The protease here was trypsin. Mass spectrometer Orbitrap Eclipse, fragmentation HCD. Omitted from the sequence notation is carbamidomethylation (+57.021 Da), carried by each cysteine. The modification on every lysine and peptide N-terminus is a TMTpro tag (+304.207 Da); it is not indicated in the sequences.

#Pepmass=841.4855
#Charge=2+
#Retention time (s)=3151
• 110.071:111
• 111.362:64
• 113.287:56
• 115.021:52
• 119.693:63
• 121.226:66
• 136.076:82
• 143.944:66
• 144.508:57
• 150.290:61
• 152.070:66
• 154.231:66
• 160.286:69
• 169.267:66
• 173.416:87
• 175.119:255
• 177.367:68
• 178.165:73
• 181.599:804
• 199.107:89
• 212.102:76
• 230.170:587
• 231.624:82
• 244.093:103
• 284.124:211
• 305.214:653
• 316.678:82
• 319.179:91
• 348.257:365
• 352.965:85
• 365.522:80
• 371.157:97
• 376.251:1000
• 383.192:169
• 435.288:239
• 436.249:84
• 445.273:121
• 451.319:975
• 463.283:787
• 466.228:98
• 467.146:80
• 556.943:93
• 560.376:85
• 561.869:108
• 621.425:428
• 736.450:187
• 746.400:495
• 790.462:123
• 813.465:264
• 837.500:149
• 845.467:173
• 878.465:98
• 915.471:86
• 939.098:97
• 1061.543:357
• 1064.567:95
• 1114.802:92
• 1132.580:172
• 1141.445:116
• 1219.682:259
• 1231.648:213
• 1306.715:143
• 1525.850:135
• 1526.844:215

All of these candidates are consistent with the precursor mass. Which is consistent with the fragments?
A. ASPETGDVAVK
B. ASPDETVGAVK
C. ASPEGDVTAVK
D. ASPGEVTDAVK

(D)
b and y ions matched in the spectrum: 9 for A, 9 for B, 10 for C and 13 for D.

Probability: 99%
Peaks accounted for: 376.25 (b1), 451.32 (y1), 463.28 (b2), 305.21 (tag ion), 746.40 (b5), 621.43 (y3), 348.26 (a1), 1061.54 (b8), 1219.68 (y9), 435.29 (a2), 1231.65 (b10), 284.12 (internal-PGE), 736.45 (y4), 845.47 (b6), 1132.58 (b9), 383.19 (internal-PGEV), 837.50 (y5), 1306.72 (y10), 445.27 (b2-H2O), 371.16 (internal-SPGE)